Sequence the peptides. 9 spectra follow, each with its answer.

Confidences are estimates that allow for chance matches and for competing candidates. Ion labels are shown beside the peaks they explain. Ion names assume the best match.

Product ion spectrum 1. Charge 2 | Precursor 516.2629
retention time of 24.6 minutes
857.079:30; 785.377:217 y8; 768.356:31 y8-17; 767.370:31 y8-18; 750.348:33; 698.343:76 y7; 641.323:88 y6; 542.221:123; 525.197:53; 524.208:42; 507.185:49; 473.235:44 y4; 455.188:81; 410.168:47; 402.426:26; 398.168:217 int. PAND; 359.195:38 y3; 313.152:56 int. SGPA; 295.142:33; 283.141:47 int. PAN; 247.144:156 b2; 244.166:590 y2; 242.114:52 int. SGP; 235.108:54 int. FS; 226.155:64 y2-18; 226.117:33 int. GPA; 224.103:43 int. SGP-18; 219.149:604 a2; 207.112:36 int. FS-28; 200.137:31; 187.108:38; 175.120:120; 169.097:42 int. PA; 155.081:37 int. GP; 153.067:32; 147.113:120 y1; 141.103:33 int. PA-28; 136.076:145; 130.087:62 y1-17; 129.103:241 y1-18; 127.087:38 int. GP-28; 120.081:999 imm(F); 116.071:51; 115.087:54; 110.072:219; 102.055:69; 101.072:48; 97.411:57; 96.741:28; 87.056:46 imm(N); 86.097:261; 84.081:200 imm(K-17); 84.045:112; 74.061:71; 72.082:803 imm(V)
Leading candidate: VFSGPANDPK
Est. probability: 0.99
Modified residues: none; Molecular formula: C46H70N12O15; Intensity explained: 73%; Bonds covered: 7 of 9; Observed mass: 1030.511 Da

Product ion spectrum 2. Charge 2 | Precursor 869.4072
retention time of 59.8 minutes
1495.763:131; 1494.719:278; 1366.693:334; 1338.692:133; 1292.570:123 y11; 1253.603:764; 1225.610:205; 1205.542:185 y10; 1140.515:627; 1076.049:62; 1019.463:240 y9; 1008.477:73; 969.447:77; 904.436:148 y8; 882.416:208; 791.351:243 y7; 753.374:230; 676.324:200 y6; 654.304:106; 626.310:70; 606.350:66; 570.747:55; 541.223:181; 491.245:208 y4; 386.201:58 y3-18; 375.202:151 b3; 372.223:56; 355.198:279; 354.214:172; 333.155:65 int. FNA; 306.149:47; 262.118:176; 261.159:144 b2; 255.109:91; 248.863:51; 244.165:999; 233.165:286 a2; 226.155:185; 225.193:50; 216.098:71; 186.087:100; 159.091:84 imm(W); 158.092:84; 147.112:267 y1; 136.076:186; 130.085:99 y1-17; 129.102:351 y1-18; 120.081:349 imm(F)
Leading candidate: IFNASWDIDGQSQEK
Est. probability: 0.99
Modified residues: none; Molecular formula: C76H112N20O27; Intensity explained: 34%; Bonds covered: 10 of 14; Observed mass: 1736.800 Da

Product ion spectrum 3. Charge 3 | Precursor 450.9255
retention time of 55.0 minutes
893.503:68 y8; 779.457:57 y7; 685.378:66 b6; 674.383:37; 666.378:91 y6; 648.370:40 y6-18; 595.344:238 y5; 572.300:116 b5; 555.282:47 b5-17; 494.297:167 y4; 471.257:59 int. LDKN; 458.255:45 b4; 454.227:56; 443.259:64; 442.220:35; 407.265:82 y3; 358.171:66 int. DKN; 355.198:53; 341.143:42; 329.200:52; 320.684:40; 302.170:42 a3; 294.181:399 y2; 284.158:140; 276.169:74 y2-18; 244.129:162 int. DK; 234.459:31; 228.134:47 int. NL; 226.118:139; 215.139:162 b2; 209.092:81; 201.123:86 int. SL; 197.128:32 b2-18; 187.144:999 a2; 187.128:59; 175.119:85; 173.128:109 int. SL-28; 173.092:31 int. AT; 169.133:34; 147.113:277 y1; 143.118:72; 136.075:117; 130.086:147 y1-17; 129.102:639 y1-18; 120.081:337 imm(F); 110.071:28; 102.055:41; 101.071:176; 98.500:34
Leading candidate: TLDKNLATSLFK
Est. probability: 0.99
Modified residues: none; Molecular formula: C61H103N15O19; Intensity explained: 77%; Bonds covered: 9 of 11; Observed mass: 1349.755 Da

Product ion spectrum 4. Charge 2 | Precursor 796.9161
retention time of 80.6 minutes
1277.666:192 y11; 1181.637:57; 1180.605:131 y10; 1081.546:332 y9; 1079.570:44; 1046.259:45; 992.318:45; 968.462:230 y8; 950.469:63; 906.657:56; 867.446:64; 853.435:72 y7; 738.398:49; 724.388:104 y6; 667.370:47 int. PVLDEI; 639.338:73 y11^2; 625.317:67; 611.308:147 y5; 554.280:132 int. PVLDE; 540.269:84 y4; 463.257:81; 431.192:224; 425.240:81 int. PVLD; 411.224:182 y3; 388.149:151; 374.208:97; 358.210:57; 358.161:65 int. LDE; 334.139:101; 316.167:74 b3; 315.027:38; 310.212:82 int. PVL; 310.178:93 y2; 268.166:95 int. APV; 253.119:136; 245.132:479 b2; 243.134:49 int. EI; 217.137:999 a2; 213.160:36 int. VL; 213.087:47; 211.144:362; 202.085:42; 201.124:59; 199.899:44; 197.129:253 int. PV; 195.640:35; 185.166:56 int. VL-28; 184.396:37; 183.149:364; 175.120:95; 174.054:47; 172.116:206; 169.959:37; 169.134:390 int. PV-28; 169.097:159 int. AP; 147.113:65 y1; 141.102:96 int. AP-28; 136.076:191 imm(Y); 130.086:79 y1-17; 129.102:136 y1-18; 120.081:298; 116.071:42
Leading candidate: MIAPVLDEIAETYK
Est. probability: 0.99
Modified residues: none; Molecular formula: C72H117N15O23S; Intensity explained: 63%; Bonds covered: 12 of 13; Observed mass: 1591.818 Da

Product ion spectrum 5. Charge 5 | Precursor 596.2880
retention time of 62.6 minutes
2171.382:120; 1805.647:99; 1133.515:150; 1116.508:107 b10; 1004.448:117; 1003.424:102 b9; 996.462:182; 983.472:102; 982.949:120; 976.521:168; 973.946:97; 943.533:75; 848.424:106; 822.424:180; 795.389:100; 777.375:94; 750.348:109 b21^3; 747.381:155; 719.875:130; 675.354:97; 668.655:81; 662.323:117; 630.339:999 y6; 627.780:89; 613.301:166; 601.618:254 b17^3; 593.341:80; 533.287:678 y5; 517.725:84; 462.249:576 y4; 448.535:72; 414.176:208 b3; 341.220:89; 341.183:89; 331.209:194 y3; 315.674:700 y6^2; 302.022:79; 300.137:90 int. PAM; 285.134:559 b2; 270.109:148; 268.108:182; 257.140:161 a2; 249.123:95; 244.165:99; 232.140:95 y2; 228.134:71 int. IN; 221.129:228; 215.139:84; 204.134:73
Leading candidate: FHEAQDGFAIHGINHAGVTMDVPAMVGR
Est. probability: 0.90
Modified residues: none; Molecular formula: C130H197N39O38S2; Intensity explained: 55%; Bonds covered: 11 of 27; Observed mass: 2976.404 Da

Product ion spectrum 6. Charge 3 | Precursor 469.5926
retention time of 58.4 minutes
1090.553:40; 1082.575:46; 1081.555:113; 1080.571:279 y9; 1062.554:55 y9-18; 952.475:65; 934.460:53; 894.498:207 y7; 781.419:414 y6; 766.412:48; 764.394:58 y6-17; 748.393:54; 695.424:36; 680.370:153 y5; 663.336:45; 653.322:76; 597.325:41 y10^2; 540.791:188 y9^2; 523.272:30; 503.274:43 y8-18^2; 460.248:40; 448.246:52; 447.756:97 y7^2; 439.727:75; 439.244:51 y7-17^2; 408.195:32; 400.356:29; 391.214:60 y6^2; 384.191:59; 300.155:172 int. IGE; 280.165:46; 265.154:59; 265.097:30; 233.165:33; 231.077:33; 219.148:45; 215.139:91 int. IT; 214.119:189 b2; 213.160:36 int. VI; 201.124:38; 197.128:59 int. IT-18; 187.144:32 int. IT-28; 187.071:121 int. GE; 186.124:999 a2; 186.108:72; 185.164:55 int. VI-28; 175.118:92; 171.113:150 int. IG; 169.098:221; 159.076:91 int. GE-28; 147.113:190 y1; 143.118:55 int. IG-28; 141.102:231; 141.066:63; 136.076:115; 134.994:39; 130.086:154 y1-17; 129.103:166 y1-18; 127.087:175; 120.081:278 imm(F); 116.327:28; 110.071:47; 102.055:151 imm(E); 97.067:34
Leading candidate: NVIGEITTRFEK
Est. probability: 0.99
Modified residues: none; Molecular formula: C62H103N17O20; Intensity explained: 67%; Bonds covered: 6 of 11; Observed mass: 1405.756 Da

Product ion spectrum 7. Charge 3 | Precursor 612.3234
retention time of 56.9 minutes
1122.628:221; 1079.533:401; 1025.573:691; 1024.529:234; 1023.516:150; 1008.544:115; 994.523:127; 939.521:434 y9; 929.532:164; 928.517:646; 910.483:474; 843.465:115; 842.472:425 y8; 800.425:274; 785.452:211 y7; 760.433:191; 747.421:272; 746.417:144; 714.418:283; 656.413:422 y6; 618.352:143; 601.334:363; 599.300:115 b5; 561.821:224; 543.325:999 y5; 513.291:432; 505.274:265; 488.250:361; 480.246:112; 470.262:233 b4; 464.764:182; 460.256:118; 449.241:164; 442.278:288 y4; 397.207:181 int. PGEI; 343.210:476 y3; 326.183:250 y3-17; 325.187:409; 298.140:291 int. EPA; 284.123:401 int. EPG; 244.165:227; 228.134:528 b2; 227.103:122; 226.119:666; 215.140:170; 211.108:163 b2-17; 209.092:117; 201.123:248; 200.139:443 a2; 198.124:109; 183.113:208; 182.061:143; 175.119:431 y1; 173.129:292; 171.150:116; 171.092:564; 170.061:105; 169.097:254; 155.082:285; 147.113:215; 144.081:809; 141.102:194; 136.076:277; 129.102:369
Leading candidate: VQLEEPAEPGEITVPAR
Est. probability: 0.99
Modified residues: none; Molecular formula: C80H131N21O28; Intensity explained: 33%; Bonds covered: 11 of 16; Observed mass: 1833.948 Da

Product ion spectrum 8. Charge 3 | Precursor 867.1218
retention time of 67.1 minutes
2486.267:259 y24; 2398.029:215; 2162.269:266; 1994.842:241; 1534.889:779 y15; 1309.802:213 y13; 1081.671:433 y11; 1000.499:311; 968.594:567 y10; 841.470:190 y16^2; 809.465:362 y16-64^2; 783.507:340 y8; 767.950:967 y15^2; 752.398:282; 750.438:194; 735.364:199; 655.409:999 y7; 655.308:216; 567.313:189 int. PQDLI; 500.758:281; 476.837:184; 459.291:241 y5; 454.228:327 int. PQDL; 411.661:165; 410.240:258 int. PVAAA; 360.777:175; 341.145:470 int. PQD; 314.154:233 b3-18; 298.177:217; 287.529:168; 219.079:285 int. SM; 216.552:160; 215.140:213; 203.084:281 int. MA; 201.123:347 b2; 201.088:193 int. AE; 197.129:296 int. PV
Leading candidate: LSMAESEGLM[Oxidation]PQDLINAKPVAAAVK
Est. probability: 0.90
Modified residues: oxidation on M10; Molecular formula: C112H191N29O37S2; Intensity explained: 70%; Bonds covered: 10 of 24; Observed mass: 2598.344 Da

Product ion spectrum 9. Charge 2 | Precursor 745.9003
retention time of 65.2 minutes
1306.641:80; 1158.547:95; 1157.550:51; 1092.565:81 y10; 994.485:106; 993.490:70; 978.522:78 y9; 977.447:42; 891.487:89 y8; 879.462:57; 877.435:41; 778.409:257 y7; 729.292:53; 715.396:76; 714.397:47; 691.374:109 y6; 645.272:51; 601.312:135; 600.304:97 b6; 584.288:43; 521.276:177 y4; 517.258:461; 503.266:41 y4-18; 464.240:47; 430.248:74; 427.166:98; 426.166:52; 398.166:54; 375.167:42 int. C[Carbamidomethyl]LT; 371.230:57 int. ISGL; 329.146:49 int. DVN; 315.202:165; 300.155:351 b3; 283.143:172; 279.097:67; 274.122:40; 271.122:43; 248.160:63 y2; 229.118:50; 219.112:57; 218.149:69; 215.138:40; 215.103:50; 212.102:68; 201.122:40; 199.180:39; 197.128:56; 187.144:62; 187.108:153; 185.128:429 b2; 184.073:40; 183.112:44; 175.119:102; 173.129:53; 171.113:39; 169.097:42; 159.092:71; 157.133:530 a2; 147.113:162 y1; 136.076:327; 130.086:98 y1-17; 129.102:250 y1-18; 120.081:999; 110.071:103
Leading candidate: AIDVNSISGLC[Carbamidomethyl]LTK
Est. probability: 0.99
Modified residues: carbamidomethylation on C11; Molecular formula: C63H111N17O22S; Intensity explained: 39%; Bonds covered: 10 of 13; Observed mass: 1489.786 Da

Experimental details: Protein digestion was performed with trypsin. Setup: Q Exactive, HCD.